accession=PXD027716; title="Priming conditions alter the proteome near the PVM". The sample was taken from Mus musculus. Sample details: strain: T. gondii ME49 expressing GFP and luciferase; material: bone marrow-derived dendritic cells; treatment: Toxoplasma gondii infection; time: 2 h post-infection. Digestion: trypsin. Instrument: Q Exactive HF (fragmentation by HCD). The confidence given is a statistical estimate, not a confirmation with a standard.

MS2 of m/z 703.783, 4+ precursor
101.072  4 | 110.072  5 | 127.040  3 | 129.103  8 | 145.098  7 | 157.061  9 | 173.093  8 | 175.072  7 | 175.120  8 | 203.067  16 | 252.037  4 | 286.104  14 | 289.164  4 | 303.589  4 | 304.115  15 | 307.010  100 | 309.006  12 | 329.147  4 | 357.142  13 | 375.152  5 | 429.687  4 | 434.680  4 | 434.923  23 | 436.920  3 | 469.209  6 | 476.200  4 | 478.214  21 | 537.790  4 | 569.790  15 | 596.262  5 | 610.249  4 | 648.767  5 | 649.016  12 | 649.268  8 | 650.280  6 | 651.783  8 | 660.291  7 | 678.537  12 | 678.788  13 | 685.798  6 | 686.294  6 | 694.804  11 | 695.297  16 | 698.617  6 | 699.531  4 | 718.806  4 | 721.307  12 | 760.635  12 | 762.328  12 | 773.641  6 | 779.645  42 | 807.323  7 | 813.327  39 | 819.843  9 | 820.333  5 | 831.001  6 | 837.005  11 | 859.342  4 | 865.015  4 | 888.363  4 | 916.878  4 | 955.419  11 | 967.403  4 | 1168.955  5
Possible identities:
#1 SDTATGGEC(cam)TGHDSHSQEPHGC(cam)SNQR - secure
Calculated mass: 2811.0957 Da | Intensity explained: 48% | Bonds covered: 17 of 25 | Protein: UBX domain-containing protein 4 (Ubxn4, Q8VCH8) | Position in protein: 164-189 | Organism: Mus musculus | Measured neutral mass: 2811.103 Da
Identified fragments: 779.645: y21^3+, 813.327: y22^3+, 478.214: y8^2+, 203.067: b2, 304.115: b3, 286.104: b3-H2O, 357.142: b4-H2O, 721.307: y6, 760.635: y20^3+, 762.328: y13^2+, 955.419: y8, 837.005: y23^3+, 819.843: y14^2+, 173.093: internal TA, 175.120: y1, 175.072: a2, 145.098: internal TA-CO, 650.280: y11^2+, 698.617: y18^3+, 469.209: y8-H2O^2+, 110.072: immonium H, 1168.955: y21^2+, 375.152: b4, 888.363: y15^2+, 699.531: parent-NH3^4+, 916.878: y16^2+, 967.403: y17^2+, 429.687: y7^2+, 476.200: b5, 718.806: y12^2+, 101.072: immonium Q